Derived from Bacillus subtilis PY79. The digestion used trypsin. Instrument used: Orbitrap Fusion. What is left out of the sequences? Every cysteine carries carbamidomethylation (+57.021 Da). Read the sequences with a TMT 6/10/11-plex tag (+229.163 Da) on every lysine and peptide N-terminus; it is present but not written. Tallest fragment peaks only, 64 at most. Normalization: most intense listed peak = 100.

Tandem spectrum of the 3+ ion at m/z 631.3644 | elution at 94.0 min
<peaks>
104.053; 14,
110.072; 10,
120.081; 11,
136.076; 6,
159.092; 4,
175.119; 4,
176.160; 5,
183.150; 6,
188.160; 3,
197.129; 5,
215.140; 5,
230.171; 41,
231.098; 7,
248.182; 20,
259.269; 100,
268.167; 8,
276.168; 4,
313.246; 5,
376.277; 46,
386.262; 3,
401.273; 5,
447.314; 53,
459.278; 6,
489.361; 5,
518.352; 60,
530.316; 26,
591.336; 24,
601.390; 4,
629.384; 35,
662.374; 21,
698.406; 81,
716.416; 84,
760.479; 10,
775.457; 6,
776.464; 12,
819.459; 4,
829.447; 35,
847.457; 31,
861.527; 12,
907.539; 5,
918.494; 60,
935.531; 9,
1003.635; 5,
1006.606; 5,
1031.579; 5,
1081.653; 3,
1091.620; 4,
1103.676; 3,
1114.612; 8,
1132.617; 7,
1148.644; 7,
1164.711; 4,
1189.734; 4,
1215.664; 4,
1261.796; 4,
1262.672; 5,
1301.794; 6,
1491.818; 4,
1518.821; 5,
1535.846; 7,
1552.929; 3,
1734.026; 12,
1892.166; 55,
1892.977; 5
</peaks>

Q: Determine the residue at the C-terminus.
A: Lysine (K)

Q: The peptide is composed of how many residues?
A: Peptide length = 15 residues.

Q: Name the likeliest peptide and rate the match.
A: {"AASAVSMALTEIAAK": 0.90}

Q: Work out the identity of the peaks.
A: {"376.277": "y1", "447.314": "y2", "518.352": "y3", "760.479": "y5", "861.527": "y6", "459.278": "b3", "530.316": "b4", "629.384": "b5", "716.416": "b6", "847.457": "b7", "918.494": "b8", "1031.579": "b9", "698.406": "b6-H2O", "829.447": "b7-H2O", "1114.612": "b10-H2O", "601.390": "a5", "819.459": "a7", "197.129": "LT-H2O internal", "215.140": "LT internal", "231.098": "TE internal", "104.053": "immonium M", "230.171": "intact tag"}